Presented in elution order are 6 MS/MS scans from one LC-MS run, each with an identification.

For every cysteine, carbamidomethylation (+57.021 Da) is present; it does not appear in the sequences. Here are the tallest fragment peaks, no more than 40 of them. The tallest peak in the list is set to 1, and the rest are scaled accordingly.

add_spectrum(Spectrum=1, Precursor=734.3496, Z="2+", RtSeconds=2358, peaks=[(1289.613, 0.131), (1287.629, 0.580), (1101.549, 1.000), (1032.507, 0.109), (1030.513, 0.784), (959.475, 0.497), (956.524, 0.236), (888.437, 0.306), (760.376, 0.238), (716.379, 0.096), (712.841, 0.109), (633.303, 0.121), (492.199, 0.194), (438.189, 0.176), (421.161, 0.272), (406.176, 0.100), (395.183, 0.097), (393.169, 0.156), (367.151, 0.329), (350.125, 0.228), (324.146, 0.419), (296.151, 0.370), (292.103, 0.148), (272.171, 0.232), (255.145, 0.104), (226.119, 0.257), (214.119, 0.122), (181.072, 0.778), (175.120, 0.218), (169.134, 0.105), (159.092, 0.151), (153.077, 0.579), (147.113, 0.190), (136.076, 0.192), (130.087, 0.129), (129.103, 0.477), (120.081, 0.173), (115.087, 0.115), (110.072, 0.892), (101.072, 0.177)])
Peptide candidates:
* (carb)-HWAAAQSQCLPR, high
Bond coverage: 8 of 11
Protein match: GDH/6PGL endoplasmic bifunctional protein (H6PD, O95479)
Organism: Homo sapiens
Precursor neutral mass: 1466.685 Da
Order taken from the database: S7-L10
Ions assigned: 175.120 = y1, 272.171 = y2, 760.376 = y6, 888.437 = y7, 959.475 = y8, 1030.513 = y9, 1101.549 = y10, 1287.629 = y11, 181.072 = b1, 367.151 = b2, 438.189 = b3, 255.145 = y2-NH3, 153.077 = a1, 214.119 = int AAA, 101.072 = imm. Q, 110.072 = imm. H, 159.092 = imm. W

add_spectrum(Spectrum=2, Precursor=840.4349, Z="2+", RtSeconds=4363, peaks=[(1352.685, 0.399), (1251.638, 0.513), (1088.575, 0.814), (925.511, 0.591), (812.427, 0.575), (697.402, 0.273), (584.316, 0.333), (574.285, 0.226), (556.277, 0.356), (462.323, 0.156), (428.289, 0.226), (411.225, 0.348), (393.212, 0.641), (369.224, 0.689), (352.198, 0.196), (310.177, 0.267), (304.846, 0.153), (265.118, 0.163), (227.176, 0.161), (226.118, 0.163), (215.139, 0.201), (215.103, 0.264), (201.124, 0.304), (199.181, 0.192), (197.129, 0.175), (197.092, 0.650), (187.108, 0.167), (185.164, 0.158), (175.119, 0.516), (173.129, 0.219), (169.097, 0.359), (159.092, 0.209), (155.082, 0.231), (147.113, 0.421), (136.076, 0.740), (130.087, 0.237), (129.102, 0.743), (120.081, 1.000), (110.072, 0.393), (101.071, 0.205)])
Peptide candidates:
* (ac)-TALTYYLDITNPPR, high
Bond coverage: 10 of 13
Protein match: NADPH--cytochrome P450 reductase (POR, P16435)
Organism: Homo sapiens
Precursor neutral mass: 1678.855 Da
Order taken from the database: T1-A2, T10-N11
Ions assigned: 175.119 = y1, 369.224 = y3, 584.316 = y5, 697.402 = y6, 812.427 = y7, 925.511 = y8, 1088.575 = y9, 1251.638 = y10, 1352.685 = y11, 215.103 = b2, 352.198 = y3-NH3, 197.092 = b2-H2O, 310.177 = b3-H2O, 411.225 = b4-H2O, 574.285 = b5-H2O, 187.108 = a2, 197.129 = int LT-H2O, 215.139 = int LT, 265.118 = int TY, 136.076 = imm. Y

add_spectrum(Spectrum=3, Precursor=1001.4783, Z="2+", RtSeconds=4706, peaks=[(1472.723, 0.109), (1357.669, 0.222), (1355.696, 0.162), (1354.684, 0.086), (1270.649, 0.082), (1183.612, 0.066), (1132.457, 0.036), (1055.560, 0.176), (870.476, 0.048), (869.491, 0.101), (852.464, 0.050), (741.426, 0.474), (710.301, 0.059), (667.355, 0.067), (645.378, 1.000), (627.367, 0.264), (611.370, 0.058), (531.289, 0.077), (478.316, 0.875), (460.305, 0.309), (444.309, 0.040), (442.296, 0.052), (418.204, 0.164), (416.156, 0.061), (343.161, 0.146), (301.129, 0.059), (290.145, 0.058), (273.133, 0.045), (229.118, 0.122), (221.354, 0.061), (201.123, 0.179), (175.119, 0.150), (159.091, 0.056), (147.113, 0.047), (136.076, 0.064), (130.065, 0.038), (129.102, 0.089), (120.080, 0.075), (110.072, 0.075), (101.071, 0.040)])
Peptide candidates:
* DINWDSSQWQPLIQDR via the M+1 peak, fairly high
Bond coverage: 13 of 15
Protein match: Regulator of nonsense transcripts 1 (UPF1, Q92900)
Organism: Homo sapiens
Precursor neutral mass: 2000.942 Da (M+1 peak)
Order taken from the database: D1-I2, P11-L12
Ions assigned: 175.119 = y1, 290.145 = y2, 418.204 = y3, 531.289 = y4, 741.426 = y6, 869.491 = y7, 1055.560 = y8, 1183.612 = y9, 1270.649 = y10, 1357.669 = y11, 1472.723 = y12, 229.118 = b2, 343.161 = b3, 1132.457 = b9, 852.464 = y7-NH3, 201.123 = a2, 416.156 = int NWD, 101.071 = imm. Q, 159.091 = imm. W

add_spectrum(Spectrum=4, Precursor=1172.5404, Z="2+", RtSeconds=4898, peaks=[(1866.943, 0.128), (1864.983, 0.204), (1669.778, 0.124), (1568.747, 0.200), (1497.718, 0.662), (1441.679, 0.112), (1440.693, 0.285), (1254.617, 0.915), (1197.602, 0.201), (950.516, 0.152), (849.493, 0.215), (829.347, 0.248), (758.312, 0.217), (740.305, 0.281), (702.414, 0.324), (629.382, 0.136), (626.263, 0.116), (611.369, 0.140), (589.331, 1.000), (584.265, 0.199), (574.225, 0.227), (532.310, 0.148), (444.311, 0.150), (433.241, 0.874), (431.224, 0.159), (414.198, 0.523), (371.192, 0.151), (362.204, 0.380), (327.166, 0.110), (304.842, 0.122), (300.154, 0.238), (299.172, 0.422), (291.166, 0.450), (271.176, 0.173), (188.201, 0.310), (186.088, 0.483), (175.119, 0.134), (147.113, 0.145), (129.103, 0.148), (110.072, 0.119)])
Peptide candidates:
* (carb)-AALDCTTAGWGSCTFIGVAAGSK, high
Bond coverage: 16 of 22
Protein match: All-trans-retinol dehydrogenase [NAD(+)] ADH4 (ADH4, P08319)
Organism: Homo sapiens
Precursor neutral mass: 2343.066 Da
Order taken from the database: A1-A2, S12-F15, G21-S22
Ions assigned: 147.113 = y1, 291.166 = y3, 362.204 = y4, 433.241 = y5, 532.310 = y6, 589.331 = y7, 702.414 = y8, 1197.602 = y12, 1254.617 = y13, 1440.693 = y14, 1497.718 = y15, 1568.747 = y16, 186.088 = b2, 299.172 = b3, 414.198 = b4, 574.225 = b5, 129.103 = y1-H2O, 758.312 = b7-H2O, 829.347 = b8-H2O, 271.176 = a3, 300.154 = int ALD

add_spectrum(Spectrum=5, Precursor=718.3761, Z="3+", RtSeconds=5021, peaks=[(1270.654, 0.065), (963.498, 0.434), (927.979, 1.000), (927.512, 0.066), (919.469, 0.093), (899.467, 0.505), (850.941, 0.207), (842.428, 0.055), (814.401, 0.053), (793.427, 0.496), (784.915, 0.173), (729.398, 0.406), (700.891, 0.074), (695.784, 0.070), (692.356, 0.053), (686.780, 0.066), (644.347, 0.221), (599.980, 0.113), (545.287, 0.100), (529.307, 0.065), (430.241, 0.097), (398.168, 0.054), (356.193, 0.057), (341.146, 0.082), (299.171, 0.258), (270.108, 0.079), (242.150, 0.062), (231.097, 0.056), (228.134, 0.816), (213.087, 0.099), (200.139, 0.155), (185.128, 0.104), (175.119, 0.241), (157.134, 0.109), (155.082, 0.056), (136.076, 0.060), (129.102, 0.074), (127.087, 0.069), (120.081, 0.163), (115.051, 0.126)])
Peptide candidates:
* (carb)-ALAGPDQGITEILMNRPSAR, high
Bond coverage: 11 of 19
Protein match: Enoyl-CoA hydratase domain-containing protein 2, mitochondrial (ECHDC2, Q86YB7)
Organism: Homo sapiens
Precursor neutral mass: 2152.106 Da
Order taken from the database: T10-R16, P17-A19
Ions assigned: 175.119 = y1, 430.241 = y4, 644.347 = y11^2, 700.891 = y12^2, 729.398 = y13^2, 793.427 = y14^2, 850.941 = y15^2, 899.467 = y16^2, 927.979 = y17^2, 963.498 = y18^2, 115.051 = b1, 228.134 = b2, 299.171 = b3, 356.193 = b4, 814.401 = y7-NH3, 1270.654 = y11-NH3, 784.915 = y14-NH3^2, 842.428 = y15-NH3^2, 919.469 = y17-NH3^2, 200.139 = a2, 127.087 = int GP-CO, 155.082 = int GP, 157.134 = int LA-CO, 185.128 = int LA, 213.087 = int PD, 231.097 = int TE, 242.150 = int LAG, 270.108 = int GPD, 341.146 = int PDQ, 398.168 = int GPDQ

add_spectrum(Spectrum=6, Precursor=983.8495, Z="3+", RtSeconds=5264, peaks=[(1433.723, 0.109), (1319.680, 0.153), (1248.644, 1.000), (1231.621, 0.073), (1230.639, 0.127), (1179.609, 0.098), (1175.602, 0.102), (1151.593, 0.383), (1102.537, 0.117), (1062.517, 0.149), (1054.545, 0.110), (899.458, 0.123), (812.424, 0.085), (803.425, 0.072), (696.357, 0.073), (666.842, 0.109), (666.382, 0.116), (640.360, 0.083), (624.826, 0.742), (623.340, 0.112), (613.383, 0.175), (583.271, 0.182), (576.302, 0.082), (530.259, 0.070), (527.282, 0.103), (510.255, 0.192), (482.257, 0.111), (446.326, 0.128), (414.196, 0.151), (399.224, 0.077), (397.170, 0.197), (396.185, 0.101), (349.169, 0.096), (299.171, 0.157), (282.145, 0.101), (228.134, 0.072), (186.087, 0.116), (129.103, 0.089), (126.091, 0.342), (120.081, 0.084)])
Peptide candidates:
* QGIDILYSGSQK(ac)ALNAPPGTSLISFSDK, high
Bond coverage: 15 of 27
Protein match: Alanine--glyoxylate aminotransferase (AGXT, P21549)
Organism: Homo sapiens
Precursor neutral mass: 2948.527 Da
Order taken from the database: Q1-G2, S8-K12, A13-L14, G19-L22, S24-F25, S26-K28
Ions assigned: 349.169 = y3, 583.271 = y5, 696.357 = y6, 1054.545 = y10, 1151.593 = y11, 576.302 = y11^2, 1248.644 = y12, 624.826 = y12^2, 1319.680 = y13, 1433.723 = y14, 186.087 = b2, 299.171 = b3, 414.196 = b4, 527.282 = b5, 640.360 = b6, 803.425 = b7, 666.842 = b12^2, 129.103 = y1-H2O, 1230.639 = y12-H2O, 1231.621 = y12-NH3, 282.145 = b3-NH3, 396.185 = b4-H2O, 397.170 = b4-NH3, 510.255 = b5-NH3, 623.340 = b6-NH3, 1062.517 = b21-NH3^2, 1175.602 = b23-NH3^2, 228.134 = int LN, 399.224 = int GIDI, 120.081 = imm. F, 126.091 = imm. K(ac)-NH3

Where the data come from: Organism(s): Homo sapiens. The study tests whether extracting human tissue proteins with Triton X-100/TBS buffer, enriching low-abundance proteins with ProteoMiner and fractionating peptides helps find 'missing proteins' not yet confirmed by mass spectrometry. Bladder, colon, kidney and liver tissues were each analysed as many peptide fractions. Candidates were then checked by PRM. Conditions of this sample: material: liver tissue; method: LC-MS/MS, Q Exactive HF. The proteins were cleaved with trypsin. Peptides were fragmented with HCD.